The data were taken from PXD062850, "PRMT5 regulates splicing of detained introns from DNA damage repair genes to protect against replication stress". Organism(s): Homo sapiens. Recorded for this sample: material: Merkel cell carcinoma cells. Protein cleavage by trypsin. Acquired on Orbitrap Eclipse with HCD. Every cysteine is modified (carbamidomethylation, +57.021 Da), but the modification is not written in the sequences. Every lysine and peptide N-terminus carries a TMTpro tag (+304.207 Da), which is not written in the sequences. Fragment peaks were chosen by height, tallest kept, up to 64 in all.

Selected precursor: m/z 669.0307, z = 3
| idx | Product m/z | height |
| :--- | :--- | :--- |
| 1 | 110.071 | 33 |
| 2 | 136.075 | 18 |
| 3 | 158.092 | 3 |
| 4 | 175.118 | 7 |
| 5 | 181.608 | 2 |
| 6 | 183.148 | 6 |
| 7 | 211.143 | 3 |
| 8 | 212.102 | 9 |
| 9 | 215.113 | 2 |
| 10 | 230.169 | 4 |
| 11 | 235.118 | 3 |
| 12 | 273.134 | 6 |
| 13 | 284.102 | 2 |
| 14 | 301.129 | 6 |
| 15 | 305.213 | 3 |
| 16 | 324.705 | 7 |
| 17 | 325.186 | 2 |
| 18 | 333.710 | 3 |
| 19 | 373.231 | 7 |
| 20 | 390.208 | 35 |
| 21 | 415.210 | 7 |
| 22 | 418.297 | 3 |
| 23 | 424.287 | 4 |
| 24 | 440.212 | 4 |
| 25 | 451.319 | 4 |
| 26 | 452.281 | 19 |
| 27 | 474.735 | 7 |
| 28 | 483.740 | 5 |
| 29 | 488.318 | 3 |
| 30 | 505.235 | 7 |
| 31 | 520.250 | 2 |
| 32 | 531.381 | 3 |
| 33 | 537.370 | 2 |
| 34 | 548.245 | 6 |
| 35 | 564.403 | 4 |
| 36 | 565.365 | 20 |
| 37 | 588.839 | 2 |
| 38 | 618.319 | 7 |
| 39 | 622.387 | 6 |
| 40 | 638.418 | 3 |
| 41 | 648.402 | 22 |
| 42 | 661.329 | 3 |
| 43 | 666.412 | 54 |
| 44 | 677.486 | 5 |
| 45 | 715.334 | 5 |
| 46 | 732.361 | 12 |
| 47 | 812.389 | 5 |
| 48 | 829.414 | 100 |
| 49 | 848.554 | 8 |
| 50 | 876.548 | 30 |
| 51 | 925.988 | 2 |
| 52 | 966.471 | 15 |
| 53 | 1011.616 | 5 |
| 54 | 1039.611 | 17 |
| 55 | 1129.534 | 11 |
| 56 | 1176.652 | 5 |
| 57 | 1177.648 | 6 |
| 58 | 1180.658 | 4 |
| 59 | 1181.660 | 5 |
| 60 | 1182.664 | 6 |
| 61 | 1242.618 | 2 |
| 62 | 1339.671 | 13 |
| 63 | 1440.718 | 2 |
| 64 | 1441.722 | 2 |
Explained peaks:
175.118: y1 +R
390.208: y4 +SAG
505.235: y5 +D
618.319: y6 +I
732.361: y7 +N
829.414: y8 +P
415.210: y8^2+
966.471: y9 +H
483.740: y9^2+
1129.534: y10 +Y
1242.618: y11 +I
1339.671: y12 +P
1440.718: y13 +T
452.281: b1 +F
565.365: b2 +L
666.412: b3 +T
876.548: b5 +PI
1039.611: b6 +Y
588.839: b7^2+ +H
158.092: y1-17
215.113: y2-17
715.334: y7-17
812.389: y8-17
474.735: y9-18^2+
661.329: y12-18^2+
648.402: b3-18
424.287: a1
537.370: a2
638.418: a3
848.554: a5
1011.616: a6
183.148: int. PI-28
211.143: int. PI
212.102: int. PN
235.118: int. HP
273.134: int. YH-28
301.129: int. YH
325.186: int. PNI
440.212: int. PNID
110.071: Imm-H
136.075: Imm-Y
305.213: intact tag
1441.722: y13 isotope
Matches:
#1 FLTPIYHPNIDSAGR 99%
Formula: C86[13C]7H142N22[15N]2O25
Error: -2.5 ppm
Cleavages seen: 12 of 14
Precursor neutral mass: 2004.070 Da
Order not fixed by the main ion series: S12-G14